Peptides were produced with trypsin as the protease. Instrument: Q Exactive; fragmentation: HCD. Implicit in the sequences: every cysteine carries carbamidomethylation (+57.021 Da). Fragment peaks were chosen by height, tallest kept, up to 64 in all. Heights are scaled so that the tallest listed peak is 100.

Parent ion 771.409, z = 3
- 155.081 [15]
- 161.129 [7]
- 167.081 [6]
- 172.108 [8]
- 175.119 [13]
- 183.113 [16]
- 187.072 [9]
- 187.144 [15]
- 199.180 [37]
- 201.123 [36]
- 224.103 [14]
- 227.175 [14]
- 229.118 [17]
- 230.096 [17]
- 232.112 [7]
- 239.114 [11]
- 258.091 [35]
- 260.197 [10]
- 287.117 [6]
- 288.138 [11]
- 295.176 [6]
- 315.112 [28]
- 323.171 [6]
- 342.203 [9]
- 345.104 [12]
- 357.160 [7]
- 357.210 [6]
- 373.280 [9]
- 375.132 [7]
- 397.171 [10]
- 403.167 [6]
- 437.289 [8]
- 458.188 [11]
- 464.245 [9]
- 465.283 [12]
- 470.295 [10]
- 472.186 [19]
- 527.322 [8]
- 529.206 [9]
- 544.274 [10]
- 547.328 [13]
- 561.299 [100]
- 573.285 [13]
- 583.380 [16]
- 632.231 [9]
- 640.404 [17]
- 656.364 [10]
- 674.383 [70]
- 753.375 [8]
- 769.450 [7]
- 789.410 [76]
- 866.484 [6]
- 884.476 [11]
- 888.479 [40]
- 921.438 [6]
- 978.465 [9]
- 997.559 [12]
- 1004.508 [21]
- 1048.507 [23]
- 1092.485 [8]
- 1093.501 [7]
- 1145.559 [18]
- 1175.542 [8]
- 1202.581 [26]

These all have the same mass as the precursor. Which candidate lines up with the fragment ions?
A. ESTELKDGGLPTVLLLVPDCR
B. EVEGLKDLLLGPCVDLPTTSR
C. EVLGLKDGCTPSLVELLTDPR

B

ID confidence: 99%
Peak labels:
175.12	y1
464.25	y4
561.30	y5
674.38	y6
789.41	y7
888.48	y8
1048.51	y9
1145.56	y10
573.29	y10++
1202.58	y11
229.12	b2
656.36	b6
884.48	b8
997.56	b9
544.27	y5-NH3
397.17	b4-H2O
753.38	b7-H2O
201.12	a2
155.08	int. GP
187.07	int. EG
199.18	int. LL-CO
227.18	int. LL
230.10	int. PC-CO
258.09	int. PC
315.11	int. GPC
342.20	int. DLL
357.16	int. PCV
375.13	int. CVD
470.30	int. LKDL
472.19	int. PCVD